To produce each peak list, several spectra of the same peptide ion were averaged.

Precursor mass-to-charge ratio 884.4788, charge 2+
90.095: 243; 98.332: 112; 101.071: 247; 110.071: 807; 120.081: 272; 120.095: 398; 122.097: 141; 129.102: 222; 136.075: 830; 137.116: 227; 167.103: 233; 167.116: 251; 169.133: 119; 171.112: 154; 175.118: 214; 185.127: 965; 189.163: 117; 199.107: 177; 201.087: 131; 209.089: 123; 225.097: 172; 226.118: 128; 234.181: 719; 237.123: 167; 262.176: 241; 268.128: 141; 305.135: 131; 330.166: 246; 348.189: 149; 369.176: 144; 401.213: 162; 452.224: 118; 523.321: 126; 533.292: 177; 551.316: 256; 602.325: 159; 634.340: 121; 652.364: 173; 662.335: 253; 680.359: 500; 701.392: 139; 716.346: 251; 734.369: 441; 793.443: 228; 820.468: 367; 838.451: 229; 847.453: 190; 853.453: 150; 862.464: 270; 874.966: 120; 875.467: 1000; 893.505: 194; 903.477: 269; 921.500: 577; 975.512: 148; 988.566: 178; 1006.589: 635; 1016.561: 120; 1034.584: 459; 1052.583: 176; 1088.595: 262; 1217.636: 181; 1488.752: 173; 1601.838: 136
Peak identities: 101.071 [imm. Q], 136.075 [imm. Y], 167.116 [y1-H2O], 171.112 [int. PT-CO], 185.127 [y1], 199.107 [int. PT], 201.087 [int. AE], 348.189 [y2], 523.321 [a5], 551.316 [b5], 652.364 [a6], 680.359 [b6], 734.369 [y6], 793.443 [b7], 847.453 [y7], 875.467 [prec-H2O 2+], 893.505 [a8], 921.500 [b8], 975.512 [y8], 1006.589 [a9], 1034.584 [b9], 1088.595 [y9], 1217.636 [y10], 1488.752 [y13], 1601.838 [y14]
Candidate: R(+10.01)LAAEELQLPTSTYR(+10.01) (firm, 99%)
PTMs: a heavy SILAC label on R1 and a heavy SILAC label on R15; Molecular formula: C64[13C]12H126N14[15N]8O25; Theoretical neutral mass: 1766.9430 Da; Protein match: Formate-dependent phosphoribosylglycinamide formyltransferase (purT, P33221); Position in protein: 119-133; Protein's organism: Escherichia coli

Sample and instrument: Sample source (organism): Escherichia coli. Fragmentation was carried out by HCD.